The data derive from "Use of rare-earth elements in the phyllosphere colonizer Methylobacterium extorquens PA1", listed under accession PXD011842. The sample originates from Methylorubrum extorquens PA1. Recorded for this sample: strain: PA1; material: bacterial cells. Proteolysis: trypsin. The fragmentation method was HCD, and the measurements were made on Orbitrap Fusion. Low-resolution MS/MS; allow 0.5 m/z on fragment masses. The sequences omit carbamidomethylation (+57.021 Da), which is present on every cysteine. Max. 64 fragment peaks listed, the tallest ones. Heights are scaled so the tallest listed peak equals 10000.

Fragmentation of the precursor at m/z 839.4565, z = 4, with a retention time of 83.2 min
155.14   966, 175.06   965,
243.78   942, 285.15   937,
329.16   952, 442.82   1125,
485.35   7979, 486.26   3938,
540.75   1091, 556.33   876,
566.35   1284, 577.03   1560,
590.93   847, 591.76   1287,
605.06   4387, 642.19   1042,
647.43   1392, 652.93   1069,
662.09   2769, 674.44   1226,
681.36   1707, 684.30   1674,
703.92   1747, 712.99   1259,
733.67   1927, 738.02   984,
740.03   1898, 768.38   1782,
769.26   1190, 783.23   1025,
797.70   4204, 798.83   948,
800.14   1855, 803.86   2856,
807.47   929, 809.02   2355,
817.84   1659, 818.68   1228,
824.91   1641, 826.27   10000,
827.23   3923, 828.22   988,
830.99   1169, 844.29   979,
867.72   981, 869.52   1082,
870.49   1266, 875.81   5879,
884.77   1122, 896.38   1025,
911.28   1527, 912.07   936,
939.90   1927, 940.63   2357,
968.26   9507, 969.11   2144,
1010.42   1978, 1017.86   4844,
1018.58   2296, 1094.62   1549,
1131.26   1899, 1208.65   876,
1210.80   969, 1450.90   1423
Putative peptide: GAAEGDRVAGPIGGIVGGAVGGAVGGVNGVLGIDPGRR 99%
Mods: none
Calculated monoisotopic mass: 3353.7916 Da
Precursor mass error: +1.6 ppm
Cleavages seen: 13 of 37
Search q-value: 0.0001
Protein: Uncharacterized protein (BK022_14800, A0A1S1P2Z8)
Residues: 34-71
Organism: Methylorubrum extorquens
Measured neutral mass: 3353.797 Da
Residues the ladder does not order: G1-E4, G5-I12, G22-A23, V24-D34, P35-R37
Peak annotations: 175.06 -> y1 | 485.35 -> y4 | 733.67 -> y15^2+ | 797.70 -> y17^2+ | 826.27 -> y18^2+ | 875.81 -> y19^2+ | 911.28 -> y20^2+ | 939.90 -> y21^2+ | 968.26 -> y22^2+ | 1017.86 -> y23^2+ | 1131.26 -> y26^2+ | 329.16 -> b4 | 1094.62 -> b12 | 1208.65 -> b14 | 605.06 -> b14^2+ | 803.86 -> b19^2+